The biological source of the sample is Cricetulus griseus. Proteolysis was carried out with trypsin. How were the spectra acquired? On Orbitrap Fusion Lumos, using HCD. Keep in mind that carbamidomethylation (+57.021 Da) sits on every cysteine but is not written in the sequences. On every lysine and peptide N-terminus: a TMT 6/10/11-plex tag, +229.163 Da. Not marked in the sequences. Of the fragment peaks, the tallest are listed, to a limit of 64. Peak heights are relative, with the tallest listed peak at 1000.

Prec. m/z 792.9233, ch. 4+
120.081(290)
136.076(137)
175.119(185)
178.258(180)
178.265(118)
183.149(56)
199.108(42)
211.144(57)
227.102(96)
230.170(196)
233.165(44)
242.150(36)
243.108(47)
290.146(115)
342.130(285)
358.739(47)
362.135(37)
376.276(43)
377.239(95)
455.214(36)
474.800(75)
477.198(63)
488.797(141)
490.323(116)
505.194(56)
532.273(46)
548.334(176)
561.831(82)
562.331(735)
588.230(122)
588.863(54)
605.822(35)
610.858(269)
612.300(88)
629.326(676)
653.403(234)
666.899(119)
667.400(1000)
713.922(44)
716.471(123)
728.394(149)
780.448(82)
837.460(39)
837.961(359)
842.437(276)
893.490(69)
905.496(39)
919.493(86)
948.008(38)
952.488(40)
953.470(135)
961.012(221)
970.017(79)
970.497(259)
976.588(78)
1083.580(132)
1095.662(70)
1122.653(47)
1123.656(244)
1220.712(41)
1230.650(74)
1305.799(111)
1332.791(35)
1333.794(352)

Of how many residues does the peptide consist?
Residue count: 22.

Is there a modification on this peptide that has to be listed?
Nope.

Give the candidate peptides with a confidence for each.
EKPYFPIPEDYTFIQNVPLEDR (firm, 98%)

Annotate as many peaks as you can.
ion	m/z
y1 +R	175.119
y2 +D	290.146
y4 +LE	532.273
y5 +P	629.326
y6 +V	728.394
y7 +N	842.437
y8 +Q	970.497
y9 +I	1083.580
y10 +F	1230.650
b2 +EK	716.471
b2++	358.739
b4 +PY	976.588
b4++	488.797
b5 +F	1123.656
b5++	562.331
b6 +P	1220.712
b6++	610.858
b7 +I	1333.794
b7++	667.400
b9++ +PE	780.448
b10++ +D	837.961
b11++ +Y	919.493
b12++ +T	970.017
y5-NH3	612.300
y8-H2O	952.488
y8-NH3	953.470
b12-H2O++	961.012
a5	1095.662
a7	1305.799
int(PI-CO)	183.149
int(PE-CO)	199.108
int(PI)	211.144
int(PE)	227.102
int(IQ)	242.150
int(QN)	243.108
int(PED)	342.130
int(IPED)	455.214
int(PEDY)	505.194
imm F	120.081
imm Y	136.076
cleaved tag	230.170

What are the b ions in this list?
b2, b4, b5, b6, b7, b9, b10, b11 and b12.